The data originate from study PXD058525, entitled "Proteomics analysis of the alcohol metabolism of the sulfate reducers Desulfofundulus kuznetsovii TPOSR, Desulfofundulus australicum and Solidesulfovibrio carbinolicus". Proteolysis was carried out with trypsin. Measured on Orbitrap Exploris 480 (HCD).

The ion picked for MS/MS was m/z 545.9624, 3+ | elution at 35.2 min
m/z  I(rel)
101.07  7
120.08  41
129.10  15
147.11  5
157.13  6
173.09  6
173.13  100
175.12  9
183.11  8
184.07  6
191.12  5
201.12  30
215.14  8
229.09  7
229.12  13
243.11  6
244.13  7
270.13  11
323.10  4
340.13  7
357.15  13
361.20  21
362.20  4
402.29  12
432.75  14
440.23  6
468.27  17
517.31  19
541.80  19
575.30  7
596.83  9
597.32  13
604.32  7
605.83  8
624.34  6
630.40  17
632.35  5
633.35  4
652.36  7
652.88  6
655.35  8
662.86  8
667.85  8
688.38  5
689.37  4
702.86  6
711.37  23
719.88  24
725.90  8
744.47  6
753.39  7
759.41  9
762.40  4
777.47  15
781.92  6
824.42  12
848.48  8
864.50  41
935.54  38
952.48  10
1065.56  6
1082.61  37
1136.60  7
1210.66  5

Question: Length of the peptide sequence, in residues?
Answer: Number of residues: 15.

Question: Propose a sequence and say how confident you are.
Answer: LDVTAAIQAEFDKSK (near certain, 99%)

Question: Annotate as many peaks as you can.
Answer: {"101.07": "immonium Q", "120.08": "immonium F", "129.10": "y1-H2O", "147.11": "y1", "201.12": "a2", "229.12": "b2", "604.32": "y11^2", "624.34": "y5", "753.39": "y6", "824.42": "y7", "952.48": "y8", "1065.56": "y9", "1136.60": "y10"}
Probably mixed in: SLNNQFASFIDKVR, charge 3, m/z 546.96; its peaks: y1 175.12, y3 402.29, y4 517.31, y5 630.40, y6 777.47, y7 864.50, y8 935.54, y9 1082.61, y10 1210.66